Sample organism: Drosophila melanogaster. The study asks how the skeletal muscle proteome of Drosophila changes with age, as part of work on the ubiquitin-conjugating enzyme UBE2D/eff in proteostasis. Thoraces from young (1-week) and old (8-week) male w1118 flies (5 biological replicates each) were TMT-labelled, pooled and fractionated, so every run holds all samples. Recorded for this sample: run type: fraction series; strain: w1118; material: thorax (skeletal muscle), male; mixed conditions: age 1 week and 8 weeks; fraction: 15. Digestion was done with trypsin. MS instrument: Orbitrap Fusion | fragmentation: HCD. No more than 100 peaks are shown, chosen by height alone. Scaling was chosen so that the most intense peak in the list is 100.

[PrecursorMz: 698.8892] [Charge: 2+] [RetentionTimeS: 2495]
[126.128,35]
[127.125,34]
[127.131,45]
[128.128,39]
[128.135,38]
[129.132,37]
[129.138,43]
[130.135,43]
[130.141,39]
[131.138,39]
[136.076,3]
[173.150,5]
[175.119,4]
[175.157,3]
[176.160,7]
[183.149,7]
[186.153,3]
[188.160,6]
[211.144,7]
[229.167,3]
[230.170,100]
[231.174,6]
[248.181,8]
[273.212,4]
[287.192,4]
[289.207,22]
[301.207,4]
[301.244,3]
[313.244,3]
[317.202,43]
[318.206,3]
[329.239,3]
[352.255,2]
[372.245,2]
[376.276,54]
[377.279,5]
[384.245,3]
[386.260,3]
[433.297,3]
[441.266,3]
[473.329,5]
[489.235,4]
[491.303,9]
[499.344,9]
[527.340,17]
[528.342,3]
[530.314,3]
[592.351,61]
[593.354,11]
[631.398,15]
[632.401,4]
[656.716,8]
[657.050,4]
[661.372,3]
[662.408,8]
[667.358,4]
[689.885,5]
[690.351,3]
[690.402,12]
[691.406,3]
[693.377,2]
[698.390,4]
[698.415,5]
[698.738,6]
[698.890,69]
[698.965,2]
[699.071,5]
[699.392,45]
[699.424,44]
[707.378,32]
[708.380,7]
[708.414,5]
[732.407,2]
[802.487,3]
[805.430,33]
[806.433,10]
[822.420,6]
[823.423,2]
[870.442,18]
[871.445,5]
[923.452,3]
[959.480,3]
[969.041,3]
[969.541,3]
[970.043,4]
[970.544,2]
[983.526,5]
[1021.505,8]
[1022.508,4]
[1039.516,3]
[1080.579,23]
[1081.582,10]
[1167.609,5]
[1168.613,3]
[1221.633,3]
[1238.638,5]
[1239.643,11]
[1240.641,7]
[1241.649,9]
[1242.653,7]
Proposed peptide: (+229.16)-SPLYDTDK(+229.16)
Assignment confidence: 0.99
Mods: a TMT 6/10/11-plex tag on the N-terminus and a TMT 6/10/11-plex tag on K8
Molecular formula: C57[13C]8H103N11[15N]2O20
Calculated mass: 1395.7651 Da
Matched intensity: 79%
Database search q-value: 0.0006
Protein: Isoform E of Uncharacterized protein CG45076 (CG45076, C0HK92-2)
Residues: 299-306
Measured neutral mass: 1395.764 Da
Assigned peaks: 126.128 tag reporter, 127.125 tag reporter, 127.131 tag reporter, 128.128 tag reporter, 128.135 tag reporter, 129.132 tag reporter, 129.138 tag reporter, 130.135 tag reporter, 130.141 tag reporter, 131.138 tag reporter, 136.076 immonium Y, 183.149 internal PL-CO, 211.144 internal PL, 230.170 cleaved tag, 231.174 cleaved tag 13C, 289.207 a1, 317.202 b1, 318.206 b1 13C, 376.276 y1, 377.279 y1 13C, 386.260 a2, 489.235 internal PLYD, 491.303 y2, 499.344 a3, 527.340 b3, 528.342 b3 13C, 592.351 y3, 593.354 y3 13C, 662.408 a4, 689.885 precursor-H2O++, 690.351 y4-NH3, 690.402 b4, 691.406 b4 13C, 698.890 precursor++, 699.392 precursor++ 13C, 707.378 y4, 708.380 y4 13C, 805.430 b5, 806.433 b5 13C, 870.442 y5, 871.445 y5 13C, 983.526 y6, 1021.505 b7, 1022.508 b7 13C, 1080.579 y7, 1081.582 y7 13C